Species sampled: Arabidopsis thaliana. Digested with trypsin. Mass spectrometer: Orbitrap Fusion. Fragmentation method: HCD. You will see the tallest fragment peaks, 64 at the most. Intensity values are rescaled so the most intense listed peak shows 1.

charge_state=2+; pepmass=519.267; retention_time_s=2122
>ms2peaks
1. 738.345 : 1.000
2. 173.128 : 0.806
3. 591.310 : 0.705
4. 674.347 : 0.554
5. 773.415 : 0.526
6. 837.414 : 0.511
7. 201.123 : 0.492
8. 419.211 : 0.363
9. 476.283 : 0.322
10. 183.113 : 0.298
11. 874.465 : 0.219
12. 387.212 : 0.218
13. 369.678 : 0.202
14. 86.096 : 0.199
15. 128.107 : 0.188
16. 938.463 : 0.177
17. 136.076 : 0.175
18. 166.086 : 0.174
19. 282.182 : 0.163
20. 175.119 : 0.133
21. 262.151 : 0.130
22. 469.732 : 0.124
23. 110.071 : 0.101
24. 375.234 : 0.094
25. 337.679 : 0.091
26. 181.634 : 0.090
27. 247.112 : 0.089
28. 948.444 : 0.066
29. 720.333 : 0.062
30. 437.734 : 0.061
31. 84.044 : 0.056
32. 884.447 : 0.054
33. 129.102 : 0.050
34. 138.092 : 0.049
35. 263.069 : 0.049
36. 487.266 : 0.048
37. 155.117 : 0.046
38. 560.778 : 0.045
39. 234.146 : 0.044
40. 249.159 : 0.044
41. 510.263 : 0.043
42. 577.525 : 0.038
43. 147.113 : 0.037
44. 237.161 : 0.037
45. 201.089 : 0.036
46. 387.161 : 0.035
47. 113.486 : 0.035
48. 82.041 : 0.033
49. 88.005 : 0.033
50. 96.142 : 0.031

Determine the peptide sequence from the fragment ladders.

Precursor (2+) at m/z 519.267: neutral mass 1036.519 Da.

Here is the y series, read from the C-terminus and starting from water plus a proton (19.018):
y1 175.119: +156.101 = R
y2 262.151: +87.032 = S
y3 375.234: +113.083 = L/I
y4 476.283: +101.049 = T
y5 591.310: +115.027 = D
y6 738.345: +147.035 = M(+15.99)
y7 837.414: +99.069 = V
y8 938.463: +101.049 = T
From the final y ion to the whole peptide (MH+): 99.06 = V

Spectrum assigned to VTVM[+15.9949]DTLSR (calc. 1036.522 Da). The masses do not tell L from I, so that choice is not read from the ladders.

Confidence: 0.99
Ions assigned:
| m/z | ion |
|---|---|
| 86.096 | Imm-L/I |
| 173.128 | a2+ |
| 175.119 | y1+ |
| 183.113 | b2-H2O+ |
| 201.123 | b2+ |
| 247.112 | internal VM[+15.9949] |
| 262.151 | y2+ |
| 263.069 | internal M[+15.9949]D |
| 282.182 | b3-H2O+ |
| 337.679 | y6-CH4SO++ |
| 369.678 | y6++ |
| 375.234 | y3+ |
| 387.212 | y7-CH4SO++ |
| 419.211 | y7++ |
| 437.734 | y8-CH4SO++ |
| 469.732 | y8++ |
| 476.283 | y4+ |
| 487.266 | parent-CH4SO++ |
| 510.263 | parent-H2O++ |
| 591.310 | y5+ |
| 674.347 | y6-CH4SO+ |
| 720.333 | y6-H2O+ |
| 738.345 | y6+ |
| 773.415 | y7-CH4SO+ |
| 837.414 | y7+ |
| 874.465 | y8-CH4SO+ |
| 938.463 | y8+ |